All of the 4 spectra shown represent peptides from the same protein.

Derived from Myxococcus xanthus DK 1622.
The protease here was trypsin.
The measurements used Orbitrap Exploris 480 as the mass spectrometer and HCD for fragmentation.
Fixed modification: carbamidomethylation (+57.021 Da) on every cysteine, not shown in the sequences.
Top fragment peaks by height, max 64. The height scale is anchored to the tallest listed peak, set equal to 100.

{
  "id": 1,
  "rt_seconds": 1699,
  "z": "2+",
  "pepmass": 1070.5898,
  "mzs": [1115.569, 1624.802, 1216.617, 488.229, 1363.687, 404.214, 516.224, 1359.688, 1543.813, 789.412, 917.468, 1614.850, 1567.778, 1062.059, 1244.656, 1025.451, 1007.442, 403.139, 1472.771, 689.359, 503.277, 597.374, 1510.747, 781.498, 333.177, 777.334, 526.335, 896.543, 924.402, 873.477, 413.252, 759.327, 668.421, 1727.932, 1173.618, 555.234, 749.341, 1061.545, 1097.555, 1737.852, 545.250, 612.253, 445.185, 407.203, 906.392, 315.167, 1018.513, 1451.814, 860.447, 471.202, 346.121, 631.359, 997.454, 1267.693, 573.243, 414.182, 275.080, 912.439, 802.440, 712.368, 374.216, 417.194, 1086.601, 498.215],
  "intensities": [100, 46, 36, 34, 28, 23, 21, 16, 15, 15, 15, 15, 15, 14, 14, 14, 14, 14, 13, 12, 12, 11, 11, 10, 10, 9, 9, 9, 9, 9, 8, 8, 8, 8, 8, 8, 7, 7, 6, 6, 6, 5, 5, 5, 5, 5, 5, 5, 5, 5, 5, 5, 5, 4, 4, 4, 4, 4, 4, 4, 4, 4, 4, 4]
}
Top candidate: KGQVLAALDASNVAISVEQAR 99%
Peak identities: 374.216 is y3, 413.252 is b4, 526.335 is b5, 597.374 is b6, 668.421 is b7, 689.359 is y6, 781.498 is b8, 802.440 is y7, 873.477 is y8, 1086.601 is y10, 1173.618 is y11, 1244.656 is y12, 1267.693 is b13, 1359.688 is y13, 1451.814 is b15, 1472.771 is y14, 1543.813 is y15, 1614.850 is y16, 1727.932 is y17
Probable second peptide in the scan: AGGCGIGGFFTPTGAGTQVAEGK (2+, m/z 1070.51): 333.177 is y3, 346.121 is b4, 403.139 is b5, 404.214 is y4, 516.224 is b6, 573.243 is b7, 777.334 is b9, 789.412 is y8, 860.447 is y9, 917.468 is y10, 924.402 is b10, 1018.513 is y11, 1025.451 is b11, 1115.569 is y12, 1216.617 is y13, 1363.687 is y14, 1510.747 is y15, 1567.778 is y16, 1624.802 is y17

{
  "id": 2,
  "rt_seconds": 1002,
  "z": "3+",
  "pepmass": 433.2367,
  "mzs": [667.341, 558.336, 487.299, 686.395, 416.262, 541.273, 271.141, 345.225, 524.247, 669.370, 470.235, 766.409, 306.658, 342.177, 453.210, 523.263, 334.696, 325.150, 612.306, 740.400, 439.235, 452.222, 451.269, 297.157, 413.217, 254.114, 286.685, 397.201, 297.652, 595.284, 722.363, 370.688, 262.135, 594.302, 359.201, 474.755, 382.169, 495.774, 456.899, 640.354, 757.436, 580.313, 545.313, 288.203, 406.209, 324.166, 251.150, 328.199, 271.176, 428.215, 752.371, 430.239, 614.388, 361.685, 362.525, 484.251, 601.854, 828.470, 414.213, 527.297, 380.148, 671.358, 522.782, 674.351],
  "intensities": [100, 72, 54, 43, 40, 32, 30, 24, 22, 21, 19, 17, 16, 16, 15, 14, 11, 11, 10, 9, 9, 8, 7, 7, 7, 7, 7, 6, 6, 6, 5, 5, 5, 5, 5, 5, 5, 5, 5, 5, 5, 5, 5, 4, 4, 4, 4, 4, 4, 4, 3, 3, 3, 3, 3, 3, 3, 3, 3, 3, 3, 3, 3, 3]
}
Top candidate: QAAAQAAQAAAGLR 99%
Peak identities: 254.114 is b3-NH3, 271.141 is b3, 271.176 is y2-NH3, 288.203 is y2, 324.166 is b4-H2O, 325.150 is b4-NH3, 328.199 is y3-NH3, 342.177 is b4, 345.225 is y3, 416.262 is y4, 452.222 is b5-H2O, 453.210 is b5-NH3, 470.235 is b5, 487.299 is y5, 523.263 is b6-H2O, 524.247 is b6-NH3, 541.273 is b6, 558.336 is y6, 594.302 is b7-H2O, 595.284 is b7-NH3, 612.306 is b7, 669.370 is y7-NH3, 686.395 is y7, 722.363 is b8-H2O, 740.400 is y8-NH3, 757.436 is y8, 828.470 is y9
Probable second peptide in the scan: VVSEYLR (2+, m/z 433.24): 451.269 is y3, 580.313 is y4, 667.341 is y5, 766.409 is y6

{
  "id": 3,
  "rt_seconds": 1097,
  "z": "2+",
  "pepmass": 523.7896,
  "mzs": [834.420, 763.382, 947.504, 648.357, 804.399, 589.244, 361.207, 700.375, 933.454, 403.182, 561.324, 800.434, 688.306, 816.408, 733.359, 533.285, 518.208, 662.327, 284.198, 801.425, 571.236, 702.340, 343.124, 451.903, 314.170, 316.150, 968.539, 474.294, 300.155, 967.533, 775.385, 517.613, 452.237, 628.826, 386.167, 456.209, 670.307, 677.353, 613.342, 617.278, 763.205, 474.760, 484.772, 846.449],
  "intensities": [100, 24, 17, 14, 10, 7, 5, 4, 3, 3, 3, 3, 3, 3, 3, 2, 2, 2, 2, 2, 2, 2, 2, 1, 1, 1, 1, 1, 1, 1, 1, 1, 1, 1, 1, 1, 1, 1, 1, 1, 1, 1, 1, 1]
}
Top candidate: VLADSSLDVK 99%
Peak identities: 284.198 is b3, 300.155 is internal LAD, 316.150 is internal SLD, 361.207 is y3, 403.182 is internal DSSL, 474.294 is y4, 561.324 is y5, 648.357 is y6, 763.382 is y7, 816.408 is y8-H2O, 834.420 is y8, 947.504 is y9
Probable second peptide in the scan: LEAAETAWR (2+, m/z 523.77): 314.170 is b3, 533.285 is y4, 662.327 is y5, 733.359 is y6, 804.399 is y7

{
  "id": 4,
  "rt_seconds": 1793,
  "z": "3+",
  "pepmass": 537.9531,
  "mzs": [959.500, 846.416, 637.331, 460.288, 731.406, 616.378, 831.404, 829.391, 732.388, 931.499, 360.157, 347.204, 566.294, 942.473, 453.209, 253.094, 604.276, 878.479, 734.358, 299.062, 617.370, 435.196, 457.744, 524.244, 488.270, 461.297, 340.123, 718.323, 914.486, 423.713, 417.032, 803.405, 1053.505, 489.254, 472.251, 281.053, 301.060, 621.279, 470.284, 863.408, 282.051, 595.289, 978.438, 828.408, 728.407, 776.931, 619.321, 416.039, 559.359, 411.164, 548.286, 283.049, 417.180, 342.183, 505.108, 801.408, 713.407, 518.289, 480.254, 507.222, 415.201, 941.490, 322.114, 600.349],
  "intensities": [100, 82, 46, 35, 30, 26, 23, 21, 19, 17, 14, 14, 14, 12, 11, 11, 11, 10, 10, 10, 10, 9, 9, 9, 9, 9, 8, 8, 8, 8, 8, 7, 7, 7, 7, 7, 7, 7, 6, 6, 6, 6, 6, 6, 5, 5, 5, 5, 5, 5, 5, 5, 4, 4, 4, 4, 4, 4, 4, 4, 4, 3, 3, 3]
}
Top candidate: DHSIIAPFDGVITAR 99%
Peak identities: 253.094 is b2, 322.114 is b3-H2O, 340.123 is b3, 347.204 is y3, 360.157 is internal PFD, 417.180 is internal PFDG, 435.196 is b4-H2O, 453.209 is b4, 460.288 is y4, 488.270 is y9++, 548.286 is b5-H2O, 559.359 is y5, 566.294 is b5, 616.378 is y6, 619.321 is b6-H2O, 637.331 is b6, 731.406 is y7, 878.479 is y8, 1053.505 is b10

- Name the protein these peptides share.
  Efflux transporter, RND family, MFP subunit (MXAN_2968, Q1D846).

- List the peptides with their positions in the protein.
  KGQVLAALDASNVAISVEQAR (96-116), QAAAQAAQAAAGLR (159-172), DHSIIAPFDGVITAR (180-194), VLADSSLDVK (355-364).

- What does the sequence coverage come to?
  covered=60; length=373 residues; coverage=16%